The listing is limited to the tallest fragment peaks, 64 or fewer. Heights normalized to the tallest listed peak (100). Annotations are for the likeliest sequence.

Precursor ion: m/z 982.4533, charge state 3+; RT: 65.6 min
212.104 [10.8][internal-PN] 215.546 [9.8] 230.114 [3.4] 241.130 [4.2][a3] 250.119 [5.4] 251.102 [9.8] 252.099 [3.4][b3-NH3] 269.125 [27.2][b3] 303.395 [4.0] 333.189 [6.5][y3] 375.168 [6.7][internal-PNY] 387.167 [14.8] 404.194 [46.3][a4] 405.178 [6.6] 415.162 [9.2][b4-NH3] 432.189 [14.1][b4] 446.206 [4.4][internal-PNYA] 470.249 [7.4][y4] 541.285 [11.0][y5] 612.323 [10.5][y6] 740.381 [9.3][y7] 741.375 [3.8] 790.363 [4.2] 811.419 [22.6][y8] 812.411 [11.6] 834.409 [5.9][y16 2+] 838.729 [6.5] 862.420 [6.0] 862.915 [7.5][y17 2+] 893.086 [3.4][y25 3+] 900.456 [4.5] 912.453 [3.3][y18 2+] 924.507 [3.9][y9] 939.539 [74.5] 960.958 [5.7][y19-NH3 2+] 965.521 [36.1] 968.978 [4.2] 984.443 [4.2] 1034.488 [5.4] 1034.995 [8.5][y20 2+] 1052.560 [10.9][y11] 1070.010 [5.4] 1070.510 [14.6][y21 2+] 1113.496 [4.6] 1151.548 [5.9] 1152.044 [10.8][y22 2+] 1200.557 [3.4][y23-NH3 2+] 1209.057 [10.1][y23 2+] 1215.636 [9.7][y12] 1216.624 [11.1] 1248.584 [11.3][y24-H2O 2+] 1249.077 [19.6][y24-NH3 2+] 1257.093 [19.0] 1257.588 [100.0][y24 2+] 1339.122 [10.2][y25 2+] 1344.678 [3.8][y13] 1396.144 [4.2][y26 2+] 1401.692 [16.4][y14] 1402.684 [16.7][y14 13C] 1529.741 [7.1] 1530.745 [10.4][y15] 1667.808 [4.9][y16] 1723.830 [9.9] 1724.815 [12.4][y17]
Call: GPNYPNYAMNVGHQ(deam)GEYAGIAQAAHSAR 75%; GPNYPN(deam)YAMNVGHQGEYAGIAQAAHSAR 15%
The fragments leave the site open.
Measured neutral mass: 2944.338 Da

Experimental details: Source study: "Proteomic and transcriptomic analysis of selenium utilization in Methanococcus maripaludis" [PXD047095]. Derived from Methanococcus maripaludis. The study asks which genes and proteins of the methanogenic archaeon Methanococcus maripaludis respond to selenium supply. Five replicate cultures grown with selenite (culture 0) were serially passaged eight times in selenium-free medium (cultures 1 to 8), and the proteome and transcriptome of selenium-adequate and selenium-depleted cells were compared. Selenium sources and putative transporter mutants were further tested with a reporter strain. Cell pellets lysed in urea/thiourea, reduced with DTT, alkylated with iodoacetamide, trypsin digested, ZipTip C18 desalted; nanoLC on Acclaim PepMap C18 with label-free DDA on a Q Exactive HF via NanoMate. Sample details: strain: JJ (DSM 2067); genome: CP026606; material: cells; medium: McSe medium. The proteins underwent trypsin digestion. The fragmentation method was HCD.